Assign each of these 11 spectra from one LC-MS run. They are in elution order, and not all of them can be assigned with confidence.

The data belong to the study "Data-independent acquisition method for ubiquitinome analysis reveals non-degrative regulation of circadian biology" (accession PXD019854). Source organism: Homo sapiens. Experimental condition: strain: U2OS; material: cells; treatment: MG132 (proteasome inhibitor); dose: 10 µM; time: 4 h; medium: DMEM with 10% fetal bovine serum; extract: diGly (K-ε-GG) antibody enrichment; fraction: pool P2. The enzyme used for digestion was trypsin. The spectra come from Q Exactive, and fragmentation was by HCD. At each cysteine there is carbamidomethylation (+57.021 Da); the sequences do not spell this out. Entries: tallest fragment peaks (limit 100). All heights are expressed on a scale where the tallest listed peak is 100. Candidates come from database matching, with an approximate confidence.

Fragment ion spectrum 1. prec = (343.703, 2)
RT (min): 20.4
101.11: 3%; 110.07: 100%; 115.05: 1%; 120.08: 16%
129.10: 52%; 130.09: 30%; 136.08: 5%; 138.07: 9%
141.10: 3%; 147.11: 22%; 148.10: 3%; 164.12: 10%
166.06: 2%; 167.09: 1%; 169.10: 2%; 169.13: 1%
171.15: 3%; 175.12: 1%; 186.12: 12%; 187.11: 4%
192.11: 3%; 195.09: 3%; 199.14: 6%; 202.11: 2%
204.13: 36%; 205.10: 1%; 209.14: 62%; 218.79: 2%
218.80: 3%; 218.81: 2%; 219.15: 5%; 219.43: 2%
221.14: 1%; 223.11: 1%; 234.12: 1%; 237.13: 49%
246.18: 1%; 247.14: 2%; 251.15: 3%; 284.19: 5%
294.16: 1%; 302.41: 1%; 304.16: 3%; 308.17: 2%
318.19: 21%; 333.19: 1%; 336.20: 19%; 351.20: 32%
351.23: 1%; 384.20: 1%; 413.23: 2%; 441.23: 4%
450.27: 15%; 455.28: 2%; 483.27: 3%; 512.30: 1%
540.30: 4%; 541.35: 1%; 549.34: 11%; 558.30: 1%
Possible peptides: no peptide assigned

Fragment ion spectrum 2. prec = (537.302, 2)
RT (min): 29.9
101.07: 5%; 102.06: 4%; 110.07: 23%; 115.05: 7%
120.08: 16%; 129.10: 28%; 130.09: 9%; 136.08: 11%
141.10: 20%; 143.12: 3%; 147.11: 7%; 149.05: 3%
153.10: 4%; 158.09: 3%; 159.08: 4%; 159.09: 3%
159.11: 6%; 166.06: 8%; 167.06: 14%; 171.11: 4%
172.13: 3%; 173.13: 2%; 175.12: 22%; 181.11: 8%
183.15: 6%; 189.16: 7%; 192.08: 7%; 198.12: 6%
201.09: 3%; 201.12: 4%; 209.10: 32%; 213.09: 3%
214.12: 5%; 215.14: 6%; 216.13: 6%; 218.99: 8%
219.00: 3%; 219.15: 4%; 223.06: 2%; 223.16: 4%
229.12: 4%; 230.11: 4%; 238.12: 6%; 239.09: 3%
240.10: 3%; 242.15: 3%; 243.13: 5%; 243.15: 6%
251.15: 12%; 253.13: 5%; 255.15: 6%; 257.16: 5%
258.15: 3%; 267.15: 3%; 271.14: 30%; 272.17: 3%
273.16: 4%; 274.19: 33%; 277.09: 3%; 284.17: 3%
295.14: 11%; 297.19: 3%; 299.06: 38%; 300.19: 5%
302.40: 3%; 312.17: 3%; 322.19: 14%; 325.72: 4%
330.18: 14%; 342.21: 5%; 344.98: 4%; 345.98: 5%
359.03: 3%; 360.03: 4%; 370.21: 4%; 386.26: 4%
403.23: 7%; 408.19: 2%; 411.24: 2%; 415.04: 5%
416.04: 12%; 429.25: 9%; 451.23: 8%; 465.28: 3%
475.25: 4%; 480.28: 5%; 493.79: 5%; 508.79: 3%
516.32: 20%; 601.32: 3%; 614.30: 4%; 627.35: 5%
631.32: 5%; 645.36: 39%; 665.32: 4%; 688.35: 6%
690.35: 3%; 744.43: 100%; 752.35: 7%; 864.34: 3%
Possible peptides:
1. SK[+114.0429]VELEVR, 0.99
Labelled peaks: 102.06 (imm. E), 158.09 (y1-NH3), 175.12 (y1), 257.16 (y2-NH3), 274.19 (y2), 312.17 (b2-H2O), 330.18 (b2), 403.23 (y3), 411.24 (b3-H2O), 429.25 (b3), 493.79 (y7++), 516.32 (y4), 627.35 (y5-H2O), 645.36 (y5), 744.43 (y6)

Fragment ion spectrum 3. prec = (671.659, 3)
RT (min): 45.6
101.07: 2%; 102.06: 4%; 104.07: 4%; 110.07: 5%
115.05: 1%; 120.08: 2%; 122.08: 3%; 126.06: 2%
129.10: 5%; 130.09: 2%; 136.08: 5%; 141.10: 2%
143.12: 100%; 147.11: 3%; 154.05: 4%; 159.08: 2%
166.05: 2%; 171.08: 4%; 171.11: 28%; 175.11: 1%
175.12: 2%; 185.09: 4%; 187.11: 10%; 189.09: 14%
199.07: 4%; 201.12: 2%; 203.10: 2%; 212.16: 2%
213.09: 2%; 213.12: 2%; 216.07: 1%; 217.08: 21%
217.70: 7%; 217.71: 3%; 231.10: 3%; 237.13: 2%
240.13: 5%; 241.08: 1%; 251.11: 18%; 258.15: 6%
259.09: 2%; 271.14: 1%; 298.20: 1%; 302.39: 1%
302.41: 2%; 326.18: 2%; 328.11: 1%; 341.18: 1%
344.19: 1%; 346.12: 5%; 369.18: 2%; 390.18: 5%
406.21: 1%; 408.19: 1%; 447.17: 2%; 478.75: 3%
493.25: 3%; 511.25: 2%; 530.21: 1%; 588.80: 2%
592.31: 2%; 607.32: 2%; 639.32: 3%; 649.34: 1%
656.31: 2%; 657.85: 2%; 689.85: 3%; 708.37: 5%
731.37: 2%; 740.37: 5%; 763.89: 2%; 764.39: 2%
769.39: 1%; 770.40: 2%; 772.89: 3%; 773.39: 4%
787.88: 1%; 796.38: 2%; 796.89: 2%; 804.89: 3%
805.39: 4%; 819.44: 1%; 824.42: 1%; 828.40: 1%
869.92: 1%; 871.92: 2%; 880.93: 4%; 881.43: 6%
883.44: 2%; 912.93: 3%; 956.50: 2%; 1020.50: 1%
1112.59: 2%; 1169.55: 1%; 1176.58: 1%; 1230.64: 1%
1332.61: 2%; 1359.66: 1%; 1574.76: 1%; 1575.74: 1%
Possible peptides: unassigned

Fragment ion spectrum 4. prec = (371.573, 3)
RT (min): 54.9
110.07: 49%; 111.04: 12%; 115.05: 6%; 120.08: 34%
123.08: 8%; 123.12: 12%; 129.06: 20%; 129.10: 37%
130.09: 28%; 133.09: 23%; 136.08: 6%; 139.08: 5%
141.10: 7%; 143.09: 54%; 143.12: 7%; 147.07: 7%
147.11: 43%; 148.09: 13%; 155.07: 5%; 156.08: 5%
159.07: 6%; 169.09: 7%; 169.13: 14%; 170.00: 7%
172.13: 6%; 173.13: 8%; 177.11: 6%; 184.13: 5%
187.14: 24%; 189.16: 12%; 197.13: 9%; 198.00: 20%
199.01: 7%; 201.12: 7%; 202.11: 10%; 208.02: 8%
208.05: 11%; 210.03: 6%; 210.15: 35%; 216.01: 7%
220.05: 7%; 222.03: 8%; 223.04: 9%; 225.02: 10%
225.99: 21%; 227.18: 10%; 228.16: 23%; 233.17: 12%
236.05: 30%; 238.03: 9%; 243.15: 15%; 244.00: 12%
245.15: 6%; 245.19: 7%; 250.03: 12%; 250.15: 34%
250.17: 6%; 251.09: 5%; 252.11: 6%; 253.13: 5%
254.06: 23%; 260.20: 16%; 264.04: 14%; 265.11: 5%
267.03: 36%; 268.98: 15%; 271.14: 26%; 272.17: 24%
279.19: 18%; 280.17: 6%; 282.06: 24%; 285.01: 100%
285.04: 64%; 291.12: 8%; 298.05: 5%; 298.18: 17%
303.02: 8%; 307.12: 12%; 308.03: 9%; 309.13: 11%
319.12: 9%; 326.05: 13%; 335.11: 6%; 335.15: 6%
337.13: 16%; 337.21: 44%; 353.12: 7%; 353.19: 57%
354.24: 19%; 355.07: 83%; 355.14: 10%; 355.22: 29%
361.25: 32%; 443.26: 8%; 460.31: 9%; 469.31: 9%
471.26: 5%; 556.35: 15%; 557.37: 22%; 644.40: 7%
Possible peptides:
1. LK[+114.0429]ISPVTLK, 0.90
Labelled peaks: 129.10 (y1-H2O), 130.09 (y1-NH3), 147.11 (y1), 260.20 (y2), 279.19 (y5++), 361.25 (y3), 460.31 (y4), 469.31 (b3), 556.35 (b4), 557.37 (y5), 644.40 (y6)

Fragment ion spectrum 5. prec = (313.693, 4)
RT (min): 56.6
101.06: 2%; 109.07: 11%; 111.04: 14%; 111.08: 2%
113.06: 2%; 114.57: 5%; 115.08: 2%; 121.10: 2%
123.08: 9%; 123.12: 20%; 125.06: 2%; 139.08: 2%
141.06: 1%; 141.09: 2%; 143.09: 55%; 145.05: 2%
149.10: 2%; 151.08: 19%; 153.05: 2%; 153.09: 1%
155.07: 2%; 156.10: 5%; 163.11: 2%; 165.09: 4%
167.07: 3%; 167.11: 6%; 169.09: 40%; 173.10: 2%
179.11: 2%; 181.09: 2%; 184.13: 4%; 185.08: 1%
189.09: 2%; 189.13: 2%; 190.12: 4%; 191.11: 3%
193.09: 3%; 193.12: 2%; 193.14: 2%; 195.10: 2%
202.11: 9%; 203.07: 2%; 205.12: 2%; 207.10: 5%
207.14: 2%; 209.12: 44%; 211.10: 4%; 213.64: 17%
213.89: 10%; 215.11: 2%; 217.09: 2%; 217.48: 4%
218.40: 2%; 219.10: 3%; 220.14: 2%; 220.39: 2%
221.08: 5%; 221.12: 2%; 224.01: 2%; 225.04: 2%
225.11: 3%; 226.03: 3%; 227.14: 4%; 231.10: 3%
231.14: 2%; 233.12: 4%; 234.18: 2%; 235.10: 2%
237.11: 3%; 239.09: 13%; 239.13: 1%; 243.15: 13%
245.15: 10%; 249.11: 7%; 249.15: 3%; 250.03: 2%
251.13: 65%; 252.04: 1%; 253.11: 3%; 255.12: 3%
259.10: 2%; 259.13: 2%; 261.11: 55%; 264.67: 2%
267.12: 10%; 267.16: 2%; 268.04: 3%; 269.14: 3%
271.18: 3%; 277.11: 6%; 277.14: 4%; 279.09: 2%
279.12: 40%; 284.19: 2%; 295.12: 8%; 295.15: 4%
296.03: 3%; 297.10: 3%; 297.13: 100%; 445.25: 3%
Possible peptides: no confident match

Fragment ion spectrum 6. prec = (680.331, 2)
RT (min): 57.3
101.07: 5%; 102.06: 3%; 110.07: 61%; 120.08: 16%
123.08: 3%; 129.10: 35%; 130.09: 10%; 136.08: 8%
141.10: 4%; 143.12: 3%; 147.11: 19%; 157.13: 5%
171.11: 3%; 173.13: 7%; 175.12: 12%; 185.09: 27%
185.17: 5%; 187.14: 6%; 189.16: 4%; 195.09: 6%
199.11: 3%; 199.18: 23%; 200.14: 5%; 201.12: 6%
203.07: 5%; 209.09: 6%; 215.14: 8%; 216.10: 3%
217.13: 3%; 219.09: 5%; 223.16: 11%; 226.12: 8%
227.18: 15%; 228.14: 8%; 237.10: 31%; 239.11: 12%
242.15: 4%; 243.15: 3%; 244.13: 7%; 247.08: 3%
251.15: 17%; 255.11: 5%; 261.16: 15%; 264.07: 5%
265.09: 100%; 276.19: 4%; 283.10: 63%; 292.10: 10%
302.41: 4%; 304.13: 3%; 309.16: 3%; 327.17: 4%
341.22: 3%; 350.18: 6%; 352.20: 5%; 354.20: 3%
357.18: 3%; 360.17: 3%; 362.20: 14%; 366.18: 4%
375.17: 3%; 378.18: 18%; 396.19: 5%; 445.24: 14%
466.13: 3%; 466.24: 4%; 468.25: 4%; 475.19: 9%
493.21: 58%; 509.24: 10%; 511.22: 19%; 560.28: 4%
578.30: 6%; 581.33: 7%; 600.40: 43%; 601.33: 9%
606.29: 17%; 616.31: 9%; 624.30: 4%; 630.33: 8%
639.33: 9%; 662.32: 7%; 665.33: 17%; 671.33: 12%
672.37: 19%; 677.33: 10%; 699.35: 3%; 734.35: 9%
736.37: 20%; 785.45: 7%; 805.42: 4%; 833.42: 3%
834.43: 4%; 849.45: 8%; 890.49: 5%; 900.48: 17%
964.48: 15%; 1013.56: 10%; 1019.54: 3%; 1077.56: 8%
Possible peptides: not identified

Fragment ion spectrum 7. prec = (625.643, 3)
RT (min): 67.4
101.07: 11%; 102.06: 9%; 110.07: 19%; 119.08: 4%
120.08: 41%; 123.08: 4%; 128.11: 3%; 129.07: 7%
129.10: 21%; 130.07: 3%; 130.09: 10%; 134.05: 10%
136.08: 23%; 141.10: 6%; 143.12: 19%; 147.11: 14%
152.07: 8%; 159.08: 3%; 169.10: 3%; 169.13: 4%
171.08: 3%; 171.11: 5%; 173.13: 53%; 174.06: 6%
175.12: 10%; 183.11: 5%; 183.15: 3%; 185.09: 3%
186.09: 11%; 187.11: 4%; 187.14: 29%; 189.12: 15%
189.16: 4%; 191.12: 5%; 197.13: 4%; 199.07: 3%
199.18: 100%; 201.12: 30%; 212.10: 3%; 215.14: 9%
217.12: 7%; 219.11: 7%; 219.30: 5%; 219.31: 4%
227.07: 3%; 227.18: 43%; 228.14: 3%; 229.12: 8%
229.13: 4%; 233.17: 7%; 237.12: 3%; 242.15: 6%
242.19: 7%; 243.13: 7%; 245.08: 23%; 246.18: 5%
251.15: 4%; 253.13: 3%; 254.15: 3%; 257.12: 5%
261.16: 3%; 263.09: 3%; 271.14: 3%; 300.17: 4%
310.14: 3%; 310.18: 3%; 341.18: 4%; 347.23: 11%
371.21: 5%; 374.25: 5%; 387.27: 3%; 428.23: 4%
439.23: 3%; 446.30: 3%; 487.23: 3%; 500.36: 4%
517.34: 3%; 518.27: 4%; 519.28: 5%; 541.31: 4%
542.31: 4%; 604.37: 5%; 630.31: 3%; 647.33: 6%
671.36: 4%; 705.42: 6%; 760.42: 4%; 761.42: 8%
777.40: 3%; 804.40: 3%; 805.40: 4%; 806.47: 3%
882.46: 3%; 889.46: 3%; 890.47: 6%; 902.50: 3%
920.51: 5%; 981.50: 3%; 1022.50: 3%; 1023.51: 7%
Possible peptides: not identified

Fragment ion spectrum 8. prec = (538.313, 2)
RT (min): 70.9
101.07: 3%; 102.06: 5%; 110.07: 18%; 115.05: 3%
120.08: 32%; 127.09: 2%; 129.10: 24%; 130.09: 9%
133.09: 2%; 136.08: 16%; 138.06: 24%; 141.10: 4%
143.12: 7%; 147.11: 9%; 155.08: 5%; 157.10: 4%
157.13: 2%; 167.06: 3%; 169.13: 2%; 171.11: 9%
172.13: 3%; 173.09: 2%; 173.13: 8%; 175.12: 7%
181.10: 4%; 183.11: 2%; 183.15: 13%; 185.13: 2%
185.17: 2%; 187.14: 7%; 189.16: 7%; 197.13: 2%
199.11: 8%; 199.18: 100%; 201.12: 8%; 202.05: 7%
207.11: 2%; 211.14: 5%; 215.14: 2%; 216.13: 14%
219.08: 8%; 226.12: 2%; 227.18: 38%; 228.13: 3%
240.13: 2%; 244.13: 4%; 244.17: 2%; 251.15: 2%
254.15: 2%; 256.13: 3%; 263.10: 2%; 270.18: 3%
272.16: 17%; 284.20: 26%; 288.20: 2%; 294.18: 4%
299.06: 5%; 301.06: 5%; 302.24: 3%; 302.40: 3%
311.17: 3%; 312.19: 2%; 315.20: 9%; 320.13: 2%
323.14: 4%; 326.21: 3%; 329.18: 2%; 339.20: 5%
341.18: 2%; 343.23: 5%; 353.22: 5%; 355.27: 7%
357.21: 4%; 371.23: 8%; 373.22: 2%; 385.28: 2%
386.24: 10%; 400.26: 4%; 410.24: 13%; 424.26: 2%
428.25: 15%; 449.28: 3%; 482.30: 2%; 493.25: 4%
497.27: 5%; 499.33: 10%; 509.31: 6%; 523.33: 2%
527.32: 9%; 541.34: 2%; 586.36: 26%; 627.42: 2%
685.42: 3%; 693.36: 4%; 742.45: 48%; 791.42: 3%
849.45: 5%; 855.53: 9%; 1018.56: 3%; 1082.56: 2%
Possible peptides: not identified

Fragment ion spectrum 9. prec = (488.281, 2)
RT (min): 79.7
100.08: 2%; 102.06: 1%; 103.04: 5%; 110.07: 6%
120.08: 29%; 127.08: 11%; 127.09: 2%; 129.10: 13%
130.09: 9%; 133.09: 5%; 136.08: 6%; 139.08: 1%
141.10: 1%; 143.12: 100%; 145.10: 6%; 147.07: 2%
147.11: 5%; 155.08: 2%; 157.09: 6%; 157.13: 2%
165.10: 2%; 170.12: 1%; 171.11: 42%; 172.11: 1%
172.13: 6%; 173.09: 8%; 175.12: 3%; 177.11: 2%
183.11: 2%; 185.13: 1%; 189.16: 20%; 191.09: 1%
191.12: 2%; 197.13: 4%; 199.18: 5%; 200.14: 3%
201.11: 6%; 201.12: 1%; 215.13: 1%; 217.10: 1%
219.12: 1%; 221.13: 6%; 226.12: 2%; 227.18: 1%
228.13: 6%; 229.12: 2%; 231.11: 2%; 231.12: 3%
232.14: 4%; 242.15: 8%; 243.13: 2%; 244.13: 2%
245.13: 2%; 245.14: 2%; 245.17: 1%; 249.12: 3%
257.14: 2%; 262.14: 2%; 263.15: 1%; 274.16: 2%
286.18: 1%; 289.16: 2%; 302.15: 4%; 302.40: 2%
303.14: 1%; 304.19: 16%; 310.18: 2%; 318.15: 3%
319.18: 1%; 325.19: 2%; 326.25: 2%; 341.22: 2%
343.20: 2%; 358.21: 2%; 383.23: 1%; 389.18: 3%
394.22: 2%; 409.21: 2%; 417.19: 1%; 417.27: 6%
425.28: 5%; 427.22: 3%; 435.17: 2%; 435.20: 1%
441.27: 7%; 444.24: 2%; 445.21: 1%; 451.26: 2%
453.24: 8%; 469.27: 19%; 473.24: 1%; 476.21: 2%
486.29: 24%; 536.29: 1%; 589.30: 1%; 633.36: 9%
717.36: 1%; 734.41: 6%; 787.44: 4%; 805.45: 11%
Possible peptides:
1. VAAMKRSGR, 0.30
Labelled peaks: 143.12 (a2), 171.11 (b2), 175.12 (y1), 232.14 (y2), 242.15 (b3), 319.18 (y3), 394.22 (y7-H2O++), 734.41 (y6), 787.44 (y7-H2O), 805.45 (y7)

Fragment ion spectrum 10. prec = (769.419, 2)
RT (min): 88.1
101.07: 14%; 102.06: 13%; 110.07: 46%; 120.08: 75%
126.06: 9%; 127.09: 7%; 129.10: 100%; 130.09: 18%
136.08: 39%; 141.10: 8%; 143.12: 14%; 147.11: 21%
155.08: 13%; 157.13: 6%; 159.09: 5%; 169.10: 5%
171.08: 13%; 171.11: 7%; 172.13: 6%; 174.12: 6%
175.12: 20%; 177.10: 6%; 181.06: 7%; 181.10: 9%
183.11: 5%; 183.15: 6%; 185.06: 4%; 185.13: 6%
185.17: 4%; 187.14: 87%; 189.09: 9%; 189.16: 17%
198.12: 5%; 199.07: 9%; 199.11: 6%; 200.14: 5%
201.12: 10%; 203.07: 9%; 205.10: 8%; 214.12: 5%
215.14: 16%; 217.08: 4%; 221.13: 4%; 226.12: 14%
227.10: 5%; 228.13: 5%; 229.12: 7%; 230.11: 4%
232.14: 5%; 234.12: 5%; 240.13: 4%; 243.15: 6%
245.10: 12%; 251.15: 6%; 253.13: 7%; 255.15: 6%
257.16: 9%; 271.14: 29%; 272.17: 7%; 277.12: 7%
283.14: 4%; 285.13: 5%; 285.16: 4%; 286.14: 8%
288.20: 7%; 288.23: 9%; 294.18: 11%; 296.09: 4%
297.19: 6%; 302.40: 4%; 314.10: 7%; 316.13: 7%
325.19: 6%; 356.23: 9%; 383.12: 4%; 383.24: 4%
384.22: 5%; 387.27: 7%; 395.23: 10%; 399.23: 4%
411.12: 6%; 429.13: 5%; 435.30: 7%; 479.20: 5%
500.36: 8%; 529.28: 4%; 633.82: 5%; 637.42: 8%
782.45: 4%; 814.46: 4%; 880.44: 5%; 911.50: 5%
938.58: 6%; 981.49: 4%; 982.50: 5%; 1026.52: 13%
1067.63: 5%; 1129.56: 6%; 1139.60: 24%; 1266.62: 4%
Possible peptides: not identified

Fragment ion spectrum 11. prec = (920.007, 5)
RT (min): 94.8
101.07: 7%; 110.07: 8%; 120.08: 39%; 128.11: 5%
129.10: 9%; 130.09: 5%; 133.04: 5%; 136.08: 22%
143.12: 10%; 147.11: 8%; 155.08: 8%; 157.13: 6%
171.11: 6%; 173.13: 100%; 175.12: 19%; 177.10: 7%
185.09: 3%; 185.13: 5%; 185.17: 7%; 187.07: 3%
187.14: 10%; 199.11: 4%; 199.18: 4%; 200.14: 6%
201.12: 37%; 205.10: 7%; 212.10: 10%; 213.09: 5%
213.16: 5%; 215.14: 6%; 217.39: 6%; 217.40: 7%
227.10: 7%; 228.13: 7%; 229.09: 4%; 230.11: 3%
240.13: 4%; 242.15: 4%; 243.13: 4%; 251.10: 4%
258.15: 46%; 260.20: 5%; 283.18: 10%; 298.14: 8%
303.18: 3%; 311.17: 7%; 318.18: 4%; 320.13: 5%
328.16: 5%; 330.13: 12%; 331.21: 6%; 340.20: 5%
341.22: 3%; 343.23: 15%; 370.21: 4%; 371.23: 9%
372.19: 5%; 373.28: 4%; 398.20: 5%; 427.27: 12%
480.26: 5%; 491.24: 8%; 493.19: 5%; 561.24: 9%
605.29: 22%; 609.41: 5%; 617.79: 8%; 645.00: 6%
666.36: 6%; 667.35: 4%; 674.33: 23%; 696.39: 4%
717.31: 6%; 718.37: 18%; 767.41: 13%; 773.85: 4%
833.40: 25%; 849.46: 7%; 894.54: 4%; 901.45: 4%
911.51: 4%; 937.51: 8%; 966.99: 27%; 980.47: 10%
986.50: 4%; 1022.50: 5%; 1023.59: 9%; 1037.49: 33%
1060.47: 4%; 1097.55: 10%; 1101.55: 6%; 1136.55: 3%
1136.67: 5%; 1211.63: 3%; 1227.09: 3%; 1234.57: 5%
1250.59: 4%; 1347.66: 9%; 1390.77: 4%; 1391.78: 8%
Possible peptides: no confident match